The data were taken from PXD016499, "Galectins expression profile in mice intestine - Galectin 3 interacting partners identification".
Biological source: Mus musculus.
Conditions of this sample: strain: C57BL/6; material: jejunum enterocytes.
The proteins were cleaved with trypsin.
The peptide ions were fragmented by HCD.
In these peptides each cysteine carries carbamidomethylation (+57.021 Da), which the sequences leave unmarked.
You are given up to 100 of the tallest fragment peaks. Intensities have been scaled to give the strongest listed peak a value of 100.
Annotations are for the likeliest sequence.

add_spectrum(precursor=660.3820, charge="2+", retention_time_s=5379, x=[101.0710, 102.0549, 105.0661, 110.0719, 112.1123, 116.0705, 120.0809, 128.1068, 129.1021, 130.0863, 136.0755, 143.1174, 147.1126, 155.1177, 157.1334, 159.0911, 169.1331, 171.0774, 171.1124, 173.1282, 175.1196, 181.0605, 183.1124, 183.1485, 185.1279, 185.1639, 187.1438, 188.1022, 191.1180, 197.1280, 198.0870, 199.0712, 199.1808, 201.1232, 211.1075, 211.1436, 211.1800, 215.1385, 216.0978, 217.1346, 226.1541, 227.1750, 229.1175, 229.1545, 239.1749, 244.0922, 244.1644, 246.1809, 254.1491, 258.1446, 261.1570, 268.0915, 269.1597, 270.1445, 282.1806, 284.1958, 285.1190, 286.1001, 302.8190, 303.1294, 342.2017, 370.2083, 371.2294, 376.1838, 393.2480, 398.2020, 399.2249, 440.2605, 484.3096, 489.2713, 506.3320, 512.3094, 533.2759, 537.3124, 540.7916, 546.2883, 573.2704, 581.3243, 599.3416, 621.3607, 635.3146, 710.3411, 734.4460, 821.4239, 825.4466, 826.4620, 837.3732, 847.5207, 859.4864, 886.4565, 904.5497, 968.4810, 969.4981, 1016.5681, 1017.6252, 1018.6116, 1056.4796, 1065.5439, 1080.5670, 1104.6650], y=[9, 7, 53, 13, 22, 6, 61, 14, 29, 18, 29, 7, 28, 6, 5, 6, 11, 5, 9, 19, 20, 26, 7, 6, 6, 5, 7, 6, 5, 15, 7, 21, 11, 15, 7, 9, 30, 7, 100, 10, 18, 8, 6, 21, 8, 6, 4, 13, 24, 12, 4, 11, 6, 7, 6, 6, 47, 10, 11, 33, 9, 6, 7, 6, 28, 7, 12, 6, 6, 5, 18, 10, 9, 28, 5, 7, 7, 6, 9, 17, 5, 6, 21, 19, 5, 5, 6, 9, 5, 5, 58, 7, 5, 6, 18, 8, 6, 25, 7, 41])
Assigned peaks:
y1 147.1126
y2 246.1809
y3 393.2480
y4 506.3320
y5 621.3607
y6 734.4460
y7 847.5207
y8 904.5497
y9 1017.6252
y10 1104.6650
b2 216.0978
b3 303.1294
y1-H2O 129.1021
y1-NH3 130.0863
y2-NH3 229.1545
b2-H2O 198.0870
b2-NH3 199.0712
b3-H2O 285.1190
b3-NH3 286.1001
b4-H2O 398.2020
a2 188.1022
internal LG-CO 143.1174
internal LG 171.1124
internal SL-CO 173.1282
internal SL-H2O 183.1124
internal LI-CO 199.1808
internal SL 201.1232
internal LI 227.1750
internal ID 229.1175
internal SLG 258.1446
internal IF 261.1570
internal LGL 284.1958
internal LID 342.2017
internal SLGL 371.2294
internal DIF 376.1838
internal GLID 399.2249
internal IDIF 489.2713
Q immonium 101.0710
F immonium 120.0809
Match: SQSLGLIDIFVK
Posterior probability: 99%
Mods: none | Molecular formula: C61H102N14O18 | Theoretical neutral mass: 1318.7497 Da | Share of listed intensity explained: 54% | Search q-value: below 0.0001 | Organism: Mus musculus | Precursor neutral mass: 1318.749 Da | Residues the ladder does not order: S1-Q2